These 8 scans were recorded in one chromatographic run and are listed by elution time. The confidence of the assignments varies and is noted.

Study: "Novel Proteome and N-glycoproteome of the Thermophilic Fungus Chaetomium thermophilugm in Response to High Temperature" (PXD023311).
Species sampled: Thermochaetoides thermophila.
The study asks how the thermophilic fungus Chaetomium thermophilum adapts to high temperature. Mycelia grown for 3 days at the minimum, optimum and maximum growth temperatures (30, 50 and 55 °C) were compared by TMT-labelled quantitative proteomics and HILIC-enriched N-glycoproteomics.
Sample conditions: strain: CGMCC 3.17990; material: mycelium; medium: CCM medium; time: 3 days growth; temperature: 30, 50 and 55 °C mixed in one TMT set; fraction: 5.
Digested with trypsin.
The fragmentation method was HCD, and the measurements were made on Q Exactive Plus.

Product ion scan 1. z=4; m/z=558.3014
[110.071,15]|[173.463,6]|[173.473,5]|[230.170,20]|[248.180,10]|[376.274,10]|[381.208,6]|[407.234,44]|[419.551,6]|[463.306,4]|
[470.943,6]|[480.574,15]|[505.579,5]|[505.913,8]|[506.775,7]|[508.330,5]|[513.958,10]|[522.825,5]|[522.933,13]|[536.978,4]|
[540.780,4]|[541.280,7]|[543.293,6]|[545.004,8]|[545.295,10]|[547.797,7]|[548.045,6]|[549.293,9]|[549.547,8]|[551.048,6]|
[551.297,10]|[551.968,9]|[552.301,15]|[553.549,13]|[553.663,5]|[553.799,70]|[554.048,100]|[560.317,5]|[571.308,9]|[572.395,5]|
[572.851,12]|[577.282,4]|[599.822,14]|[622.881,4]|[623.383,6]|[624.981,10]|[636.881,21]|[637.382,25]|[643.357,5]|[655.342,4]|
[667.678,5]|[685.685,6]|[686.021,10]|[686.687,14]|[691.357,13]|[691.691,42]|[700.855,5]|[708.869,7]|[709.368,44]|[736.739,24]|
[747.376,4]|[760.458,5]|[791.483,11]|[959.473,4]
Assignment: no reliable match

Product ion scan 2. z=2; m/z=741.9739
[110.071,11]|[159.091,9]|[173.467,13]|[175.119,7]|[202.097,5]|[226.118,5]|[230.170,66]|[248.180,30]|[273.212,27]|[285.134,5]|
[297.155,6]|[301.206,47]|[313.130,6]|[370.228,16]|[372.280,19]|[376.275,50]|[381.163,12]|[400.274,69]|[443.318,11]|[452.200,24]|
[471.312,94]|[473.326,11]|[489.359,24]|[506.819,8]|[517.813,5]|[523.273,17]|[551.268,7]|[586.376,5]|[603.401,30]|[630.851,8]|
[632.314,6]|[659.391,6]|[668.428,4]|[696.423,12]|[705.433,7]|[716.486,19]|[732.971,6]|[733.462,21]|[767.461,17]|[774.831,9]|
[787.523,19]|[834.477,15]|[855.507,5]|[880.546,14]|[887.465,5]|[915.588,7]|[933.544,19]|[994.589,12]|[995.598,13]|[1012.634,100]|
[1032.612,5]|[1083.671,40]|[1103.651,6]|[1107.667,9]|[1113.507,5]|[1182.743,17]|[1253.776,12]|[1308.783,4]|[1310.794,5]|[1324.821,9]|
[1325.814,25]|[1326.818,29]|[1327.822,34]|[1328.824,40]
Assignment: [TMT6plex]-AVAPQALNLK[TMT6plex]
P(correct): 99%
Molecular formula: C62[13C]8H121N15[15N]2O17
Monoisotopic mass: 1481.9335 Da
Backbone bonds with an ion: 9 of 9
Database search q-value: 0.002
Interpreted peaks: 1012.63 y7; 471.31 b3; 400.27 b2; 230.17 intact tag; 376.28 y1; 301.21 b1; 1083.67 y8; 603.40 y3; 273.21 a1; 489.36 y2; 733.46 precursor-NH3^2+; 372.28 a2; 716.49 y4; 787.52 y5; 767.46 b6; 1182.74 y9; 880.55 b7; 995.60 b8 13C; 696.42 b5; 994.59 b8; 443.32 a3; 1107.67 b9; 506.82 y7^2+; 915.59 y6; 297.16 internal APQ; 732.97 precursor-H2O^2+; 226.12 internal PQ; 586.38 y3-NH3; 668.43 a5

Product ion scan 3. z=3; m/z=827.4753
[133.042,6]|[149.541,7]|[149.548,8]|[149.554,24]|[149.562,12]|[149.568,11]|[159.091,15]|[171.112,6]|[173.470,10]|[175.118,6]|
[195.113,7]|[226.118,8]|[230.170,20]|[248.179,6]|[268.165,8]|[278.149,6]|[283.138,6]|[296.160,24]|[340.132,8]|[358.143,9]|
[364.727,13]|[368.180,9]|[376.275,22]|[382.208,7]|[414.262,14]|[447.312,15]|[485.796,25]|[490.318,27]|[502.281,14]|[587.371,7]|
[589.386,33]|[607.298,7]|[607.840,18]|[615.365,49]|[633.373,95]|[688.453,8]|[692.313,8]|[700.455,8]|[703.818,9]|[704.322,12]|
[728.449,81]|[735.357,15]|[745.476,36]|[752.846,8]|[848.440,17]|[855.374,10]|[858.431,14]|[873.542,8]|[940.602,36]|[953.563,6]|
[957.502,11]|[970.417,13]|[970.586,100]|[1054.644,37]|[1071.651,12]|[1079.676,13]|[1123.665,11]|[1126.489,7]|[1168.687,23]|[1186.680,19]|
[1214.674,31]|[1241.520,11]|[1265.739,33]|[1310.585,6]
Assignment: [TMT6plex]-SGQLIVLNC[Carbamidomethyl]PPTPQGVVNK[TMT6plex] as its M+1 isotope
P(correct): 99%
Molecular formula: C104[13C]8H189N27[15N]2O31S
Monoisotopic mass: 2478.4034 Da
Backbone bonds with an ion: 14 of 18
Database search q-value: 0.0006
Interpreted peaks: 970.59 y7; 633.37 y10^2+; 728.45 b5; 615.37 b4; 1054.64 b8; 940.60 b7; 745.48 y5; 1265.74 y10; 589.39 y3; 1214.67 b9; 490.32 y2; 485.80 y7^2+; 296.16 internal PPT; 1168.69 y9; 376.28 y1; 230.17 intact tag; 1186.68 a9; 502.28 b3; 364.73 y5-NH3^2+; 873.54 y6; 226.12 internal PQ; 688.45 y4; 700.46 a5; 382.21 internal PQGV; 587.37 a4; 195.11 internal PP; 278.15 internal PPT-H2O; 953.56 y7-NH3; 133.04 immonium C(cam); 283.14 internal PQG

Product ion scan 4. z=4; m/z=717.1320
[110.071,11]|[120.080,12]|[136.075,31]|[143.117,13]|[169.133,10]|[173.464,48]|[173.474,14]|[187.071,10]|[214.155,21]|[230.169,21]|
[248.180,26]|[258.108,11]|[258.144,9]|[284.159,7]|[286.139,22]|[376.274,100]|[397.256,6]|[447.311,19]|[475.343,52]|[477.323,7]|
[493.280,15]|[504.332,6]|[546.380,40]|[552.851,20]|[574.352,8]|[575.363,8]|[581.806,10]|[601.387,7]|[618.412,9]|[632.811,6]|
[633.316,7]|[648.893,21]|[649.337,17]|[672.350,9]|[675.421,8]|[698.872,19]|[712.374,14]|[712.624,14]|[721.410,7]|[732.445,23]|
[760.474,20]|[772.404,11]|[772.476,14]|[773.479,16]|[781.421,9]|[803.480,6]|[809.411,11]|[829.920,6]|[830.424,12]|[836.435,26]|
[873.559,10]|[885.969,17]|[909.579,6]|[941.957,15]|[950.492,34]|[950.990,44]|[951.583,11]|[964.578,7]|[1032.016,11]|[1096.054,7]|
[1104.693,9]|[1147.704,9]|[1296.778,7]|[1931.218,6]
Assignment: [TMT6plex]-ALSVFSPDGH[Carbamidomethyl]VFQVEYAGEAVK[TMT6plex]
P(correct): 55%
Competing matches: [TMT6plex]-ALSVFSPD[Carbamidomethyl]GHVFQVEYAGEAVK[TMT6plex] (15%)
Too few site-determining ions to place the modification firmly.
Interpreted peaks for the leading candidate: 376.27 y1; 475.34 y2; 950.99 b15^2+ 13C; 546.38 y3; 950.49 b15^2+; 136.08 immonium Y; 836.44 b13^2+; 732.45 y5; 230.17 intact tag; 698.87 b11^2+; 885.97 b14^2+; 649.34 b10^2+; 712.62 precursor-H2O^4+; 120.08 immonium F; 110.07 immonium H; 772.40 b12^2+; 258.11 internal AGE; 1032.02 b16^2+; 187.07 internal GE; 675.42 y4; 1096.05 b18^2+; 803.48 y6

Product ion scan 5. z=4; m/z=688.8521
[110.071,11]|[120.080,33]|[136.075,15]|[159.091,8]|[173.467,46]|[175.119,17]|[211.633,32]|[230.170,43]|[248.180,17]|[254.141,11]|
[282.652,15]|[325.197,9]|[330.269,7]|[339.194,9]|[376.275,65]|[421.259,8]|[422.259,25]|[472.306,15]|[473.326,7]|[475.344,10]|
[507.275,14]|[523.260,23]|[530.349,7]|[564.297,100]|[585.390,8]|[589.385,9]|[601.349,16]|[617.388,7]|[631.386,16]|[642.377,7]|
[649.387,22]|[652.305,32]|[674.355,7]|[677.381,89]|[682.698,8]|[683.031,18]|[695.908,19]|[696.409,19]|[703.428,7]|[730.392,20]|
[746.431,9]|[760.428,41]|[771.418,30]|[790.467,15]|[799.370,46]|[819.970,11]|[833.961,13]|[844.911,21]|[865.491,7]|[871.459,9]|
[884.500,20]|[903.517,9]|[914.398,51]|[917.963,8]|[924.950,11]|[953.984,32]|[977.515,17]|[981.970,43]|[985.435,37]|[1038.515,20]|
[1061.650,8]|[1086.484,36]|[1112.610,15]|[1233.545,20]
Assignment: unknown

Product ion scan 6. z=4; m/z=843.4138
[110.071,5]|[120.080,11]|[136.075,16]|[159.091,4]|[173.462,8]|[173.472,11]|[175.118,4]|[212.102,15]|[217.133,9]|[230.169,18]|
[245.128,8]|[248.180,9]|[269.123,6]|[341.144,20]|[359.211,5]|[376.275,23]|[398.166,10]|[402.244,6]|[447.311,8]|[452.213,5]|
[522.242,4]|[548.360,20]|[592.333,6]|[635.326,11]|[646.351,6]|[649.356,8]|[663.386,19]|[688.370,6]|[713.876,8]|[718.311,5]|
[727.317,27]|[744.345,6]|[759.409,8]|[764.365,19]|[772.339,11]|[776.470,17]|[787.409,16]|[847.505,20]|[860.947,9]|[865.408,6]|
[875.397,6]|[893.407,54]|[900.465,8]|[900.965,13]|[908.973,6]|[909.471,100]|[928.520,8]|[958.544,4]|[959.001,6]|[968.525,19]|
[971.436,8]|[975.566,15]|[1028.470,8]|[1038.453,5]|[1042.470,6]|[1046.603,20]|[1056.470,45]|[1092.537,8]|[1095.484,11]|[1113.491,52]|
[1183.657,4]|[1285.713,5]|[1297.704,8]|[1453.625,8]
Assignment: [TMT6plex]-EFEEEYGPNEVPFFEGGHAQALDTAK[TMT6plex] as its M+1 isotope
P(correct): 99%
Molecular formula: C147[13C]8H223N33[15N]2O49
Monoisotopic mass: 3368.6243 Da
Backbone bonds with an ion: 21 of 25
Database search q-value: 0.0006
Interpreted peaks: 909.47 y15^2+; 893.41 b5; 1113.49 b7; 1056.47 b6; 376.28 y1; 847.51 y6; 548.36 y3; 341.14 internal PNE; 1046.60 y8; 663.39 y4; 764.37 b4; 230.17 intact tag; 776.47 y5; 787.41 y13^2+; 136.08 immonium Y; 975.57 y7; 212.10 internal PN; 900.97 y15-NH3^2+; 635.33 b3; 120.08 immonium F; 1095.48 b7-H2O; 398.17 internal GPNE; 217.13 internal PF-CO; 860.95 y14^2+; 245.13 internal PF; 447.31 y2; 1297.70 y11; 713.88 y12^2+; 1453.63 b10; 1028.47 a6; 649.36 y11^2+; 900.47 y15-H2O^2+; 959.00 y16^2+; 875.40 b5-H2O; 269.12 internal GPN; 592.33 y9^2+; 865.41 a5; 1038.45 b6-H2O; 110.07 immonium H; 359.21 b1; 958.54 y7-NH3; 1183.66 y9

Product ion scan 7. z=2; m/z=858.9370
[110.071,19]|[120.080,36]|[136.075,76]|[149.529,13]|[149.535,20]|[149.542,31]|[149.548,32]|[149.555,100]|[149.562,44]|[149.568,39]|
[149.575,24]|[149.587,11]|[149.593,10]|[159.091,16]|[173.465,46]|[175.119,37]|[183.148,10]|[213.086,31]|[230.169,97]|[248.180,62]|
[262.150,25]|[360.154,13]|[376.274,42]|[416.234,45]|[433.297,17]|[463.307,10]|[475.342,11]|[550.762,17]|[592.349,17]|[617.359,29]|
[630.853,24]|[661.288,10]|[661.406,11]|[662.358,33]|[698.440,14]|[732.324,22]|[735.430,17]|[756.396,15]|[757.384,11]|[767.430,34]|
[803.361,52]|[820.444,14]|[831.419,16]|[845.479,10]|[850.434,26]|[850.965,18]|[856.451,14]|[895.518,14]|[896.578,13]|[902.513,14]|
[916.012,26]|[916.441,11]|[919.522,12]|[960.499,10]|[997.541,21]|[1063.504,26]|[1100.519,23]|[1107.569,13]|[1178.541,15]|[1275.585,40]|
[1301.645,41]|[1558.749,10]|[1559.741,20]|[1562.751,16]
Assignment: [TMT6plex]-ADH[Carbamidomethyl]FVEDILESR
P(correct): 90%
Molecular formula: C72[13C]4H118N19[15N]O25
Monoisotopic mass: 1715.8682 Da
Backbone bonds with an ion: 7 of 11
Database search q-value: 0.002
Interpreted peaks: 230.17 intact tag; 416.23 b2; 1301.65 y10; 175.12 y1; 120.08 immonium F; 617.36 y5; 850.43 precursor-NH3^2+; 262.15 y2; 1100.52 b7; 110.07 immonium H; 550.76 b7^2+; 856.45 b5; 1107.57 y9; 757.38 b4; 960.50 y8

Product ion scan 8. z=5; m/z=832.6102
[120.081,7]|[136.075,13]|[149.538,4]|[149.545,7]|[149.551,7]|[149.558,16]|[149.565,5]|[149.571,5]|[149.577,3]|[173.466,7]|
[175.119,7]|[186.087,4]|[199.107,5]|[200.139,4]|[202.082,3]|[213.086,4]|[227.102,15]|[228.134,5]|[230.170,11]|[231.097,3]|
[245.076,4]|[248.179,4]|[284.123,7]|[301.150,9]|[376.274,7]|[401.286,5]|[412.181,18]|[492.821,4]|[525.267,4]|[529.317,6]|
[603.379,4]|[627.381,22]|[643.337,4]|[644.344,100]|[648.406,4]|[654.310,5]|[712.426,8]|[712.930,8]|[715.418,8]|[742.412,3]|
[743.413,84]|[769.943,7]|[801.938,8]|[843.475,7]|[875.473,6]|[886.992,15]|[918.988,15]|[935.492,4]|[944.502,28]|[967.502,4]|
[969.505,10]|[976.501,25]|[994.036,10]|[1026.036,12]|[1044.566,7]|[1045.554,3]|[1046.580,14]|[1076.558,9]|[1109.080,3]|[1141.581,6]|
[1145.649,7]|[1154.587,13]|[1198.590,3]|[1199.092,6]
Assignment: [TMT6plex]-GLEDVPEGQIESNYDETVDSFDEM[Oxidation]NLK[TMT6plex]PELLR as its M+3 isotope
P(correct): 65%
Competing matches: [TMT6plex]-GLEDVPEGQIESN[Deamidated]YDETVDSFDEM[Oxidation]NLK[TMT6plex]PELLR as its M+2 isotope (30%)
Either deamidation, or the instrument picked a heavier isotope.
Interpreted peaks for the leading candidate: 644.34 b4; 743.41 b5; 944.50 y14-CH4SO^2+; 976.50 y14^2+; 627.38 y5; 412.18 internal PEGQ; 918.99 y13^2+; 886.99 y13-CH4SO^2+; 227.10 internal PE; 136.08 immonium Y; 1154.59 b9; 1026.04 y15^2+; 230.17 intact tag; 969.51 b7; 994.04 y15-CH4SO^2+; 1076.56 y16^2+; 801.94 y11^2+; 715.42 a5; 120.08 immonium F; 769.94 y11-CH4SO^2+; 175.12 y1; 1044.57 y16-CH4SO^2+; 284.12 internal PEG; 843.48 y12-CH4SO^2+; 875.47 y12^2+; 1199.09 y18^2+ 13C; 529.32 b3; 199.11 internal PE-CO; 228.13 internal NL; 654.31 internal PEGQIE; 401.29 y3; 200.14 internal NL-CO; 492.82 y6^2+; 525.27 internal PEGQI; 186.09 internal GQ; 245.08 internal ED; 967.50 y14-H2O^2+; 213.09 internal ET-H2O; 1198.59 y18^2+; 202.08 internal SN; 231.10 internal ET